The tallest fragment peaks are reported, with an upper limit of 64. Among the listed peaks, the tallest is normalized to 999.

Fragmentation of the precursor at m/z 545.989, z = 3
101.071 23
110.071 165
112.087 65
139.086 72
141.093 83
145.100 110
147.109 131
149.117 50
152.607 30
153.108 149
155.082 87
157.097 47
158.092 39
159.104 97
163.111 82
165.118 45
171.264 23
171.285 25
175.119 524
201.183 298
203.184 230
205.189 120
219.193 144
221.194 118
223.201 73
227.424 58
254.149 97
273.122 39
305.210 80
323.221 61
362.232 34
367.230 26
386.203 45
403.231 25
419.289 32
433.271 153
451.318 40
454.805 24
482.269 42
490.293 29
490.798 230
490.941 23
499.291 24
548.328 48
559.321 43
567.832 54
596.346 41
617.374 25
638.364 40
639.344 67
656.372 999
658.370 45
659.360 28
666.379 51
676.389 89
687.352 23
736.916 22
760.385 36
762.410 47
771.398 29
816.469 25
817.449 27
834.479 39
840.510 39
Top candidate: [iTRAQ8plex]-QK[iTRAQ8plex]DPGVLDR
Assignment confidence: high, 99%
PTMs: an iTRAQ 8-plex tag on the N-terminus and an iTRAQ 8-plex tag on K2 | Backbone bonds with an ion: 6 of 8 | From protein: S100 calcium binding protein A11 (S100A11, A0A8C2NG54) | Residues: 138-146 | Species: Capra hircus | Observed mass: 1634.945 Da | Specificity: one end was not made by the enzyme | Order not shown by the fragments: G5-V6, L7-D8
Interpreted peaks:
101.071 → immonium Q
112.087 → immonium R-NH3
155.082 → internal PG
157.097 → internal GV
158.092 → y1-NH3
175.119 → y1
254.149 → internal PGV
273.122 → y2-NH3
386.203 → y7²⁺
403.231 → y3
433.271 → b1
490.798 → b3²⁺
559.321 → y5
617.374 → b6²⁺
638.364 → y6-H2O
639.344 → y6-NH3
656.372 → y6
771.398 → y7

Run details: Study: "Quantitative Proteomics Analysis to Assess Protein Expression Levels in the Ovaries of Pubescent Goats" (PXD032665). Species of origin: Capra hircus. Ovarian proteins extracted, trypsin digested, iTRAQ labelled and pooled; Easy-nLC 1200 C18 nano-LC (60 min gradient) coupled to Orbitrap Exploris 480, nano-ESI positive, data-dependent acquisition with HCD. Sample conditions: strain: Anhui white goat; material: ovary; itraq mix: prepubertal and pubertal ovaries. enzyme=trypsin.